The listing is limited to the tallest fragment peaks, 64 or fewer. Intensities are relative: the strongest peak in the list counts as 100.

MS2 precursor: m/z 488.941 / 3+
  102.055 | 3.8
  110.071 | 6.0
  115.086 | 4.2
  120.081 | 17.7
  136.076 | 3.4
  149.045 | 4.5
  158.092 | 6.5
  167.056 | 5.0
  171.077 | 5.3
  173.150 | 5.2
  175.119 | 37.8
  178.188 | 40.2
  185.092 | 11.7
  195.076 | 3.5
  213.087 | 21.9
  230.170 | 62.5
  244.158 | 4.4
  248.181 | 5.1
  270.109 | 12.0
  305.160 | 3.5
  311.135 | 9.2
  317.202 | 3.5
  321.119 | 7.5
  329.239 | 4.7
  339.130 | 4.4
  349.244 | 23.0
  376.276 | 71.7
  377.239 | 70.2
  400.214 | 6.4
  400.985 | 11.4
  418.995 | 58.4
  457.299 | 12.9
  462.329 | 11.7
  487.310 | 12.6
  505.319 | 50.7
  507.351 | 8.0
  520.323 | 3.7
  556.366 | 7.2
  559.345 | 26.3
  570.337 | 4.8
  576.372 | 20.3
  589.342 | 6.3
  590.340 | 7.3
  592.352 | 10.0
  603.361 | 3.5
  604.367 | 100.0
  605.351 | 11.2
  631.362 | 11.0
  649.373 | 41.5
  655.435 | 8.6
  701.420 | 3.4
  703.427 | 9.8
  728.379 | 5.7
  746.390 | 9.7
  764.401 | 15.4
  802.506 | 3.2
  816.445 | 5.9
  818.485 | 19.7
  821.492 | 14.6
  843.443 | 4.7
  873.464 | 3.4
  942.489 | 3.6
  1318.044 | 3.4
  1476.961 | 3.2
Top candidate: (+229.16)-FLNPDGSEK(+229.16) (secure)
Elemental formula: C60[13C]8H107N13[15N]2O20 | Calculated monoisotopic mass: 1463.8026 Da | Matched intensity: 60% | Bond coverage: 7 of 8 | Species: Homo sapiens | Precursor neutral mass: 1463.801 Da
Matched peaks:
  102.055 | 3.8 [imm E]
  110.071 | 6.0 [unknown]
  115.086 | 4.2 [unknown]
  120.081 | 17.7 [imm F]
  136.076 | 3.4 [unknown]
  149.045 | 4.5 [unknown]
  158.092 | 6.5 [unknown]
  167.056 | 5.0 [unknown]
  171.077 | 5.3 [unknown]
  173.150 | 5.2 [unknown]
  175.119 | 37.8 [unknown]
  178.188 | 40.2 [unknown]
  185.092 | 11.7 [int. PD-CO]
  195.076 | 3.5 [unknown]
  213.087 | 21.9 [int. PD]
  230.170 | 62.5 [tag ion]
  244.158 | 4.4 [y2-H2O++]
  248.181 | 5.1 [unknown]
  270.109 | 12.0 [int. PDG]
  305.160 | 3.5 [unknown]
  311.135 | 9.2 [unknown]
  317.202 | 3.5 [unknown]
  321.119 | 7.5 [unknown]
  329.239 | 4.7 [unknown]
  339.130 | 4.4 [unknown]
  349.244 | 23.0 [a1+]
  376.276 | 71.7 [y1+]
  377.239 | 70.2 [b1+]
  400.214 | 6.4 [unknown]
  400.985 | 11.4 [unknown]
  418.995 | 58.4 [unknown]
  457.299 | 12.9 [unknown]
  462.329 | 11.7 [a2+]
  487.310 | 12.6 [y2-H2O+]
  505.319 | 50.7 [y2+]
  507.351 | 8.0 [unknown]
  520.323 | 3.7 [unknown]
  556.366 | 7.2 [unknown]
  559.345 | 26.3 [unknown]
  570.337 | 4.8 [unknown]
  576.372 | 20.3 [a3+]
  589.342 | 6.3 [unknown]
  590.340 | 7.3 [unknown]
  592.352 | 10.0 [y3+]
  603.361 | 3.5 [unknown]
  604.367 | 100.0 [b3+]
  605.351 | 11.2 [unknown]
  631.362 | 11.0 [y4-H2O+]
  649.373 | 41.5 [y4+]
  655.435 | 8.6 [unknown]
  701.420 | 3.4 [b4+]
  703.427 | 9.8 [unknown]
  728.379 | 5.7 [unknown]
  746.390 | 9.7 [y5-H2O+]
  764.401 | 15.4 [y5+]
  802.506 | 3.2 [unknown]
  816.445 | 5.9 [b5+]
  818.485 | 19.7 [unknown]
  821.492 | 14.6 [unknown]
  843.443 | 4.7 [y6-H2O+]
  873.464 | 3.4 [b6+]
  942.489 | 3.6 [b7-H2O+]
  1318.044 | 3.4 [unknown]
  1476.961 | 3.2 [unknown]

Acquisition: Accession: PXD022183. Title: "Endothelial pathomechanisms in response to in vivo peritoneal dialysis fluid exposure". Organism: Homo sapiens. Enzymatic digestion was performed using trypsin. Acquired on Q Exactive with HCD.